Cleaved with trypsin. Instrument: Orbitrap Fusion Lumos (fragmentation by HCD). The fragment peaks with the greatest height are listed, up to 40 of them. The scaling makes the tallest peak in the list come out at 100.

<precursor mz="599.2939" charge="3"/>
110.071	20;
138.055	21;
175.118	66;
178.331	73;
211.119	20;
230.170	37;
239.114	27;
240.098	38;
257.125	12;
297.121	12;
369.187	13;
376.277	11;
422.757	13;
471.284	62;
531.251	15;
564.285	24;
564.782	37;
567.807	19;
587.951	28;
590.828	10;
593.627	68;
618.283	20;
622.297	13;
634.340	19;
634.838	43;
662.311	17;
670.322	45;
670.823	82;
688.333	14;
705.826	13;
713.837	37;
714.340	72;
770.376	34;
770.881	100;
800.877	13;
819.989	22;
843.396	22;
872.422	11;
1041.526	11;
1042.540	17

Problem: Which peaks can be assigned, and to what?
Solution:
175.12  y1 +R
531.25  y5
618.28  y6 +S
843.40  y8 +PQ
564.29  y10++ +RQ
670.32  y12++ +PD
713.84  y13++ +S
770.38  y14++ +L
257.13  b2 +QQ
369.19  y3-H2O
239.11  b2-H2O
240.10  b2-NH3

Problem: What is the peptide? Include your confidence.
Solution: QQLSPDRQPQSSGPDR [confident, 99%]

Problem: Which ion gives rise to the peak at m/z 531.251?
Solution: The ion y5 accounts for m/z 531.251: the last 5 residues (SGPDR), charge 1+.

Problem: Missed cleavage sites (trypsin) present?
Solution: 1 altogether: after R7.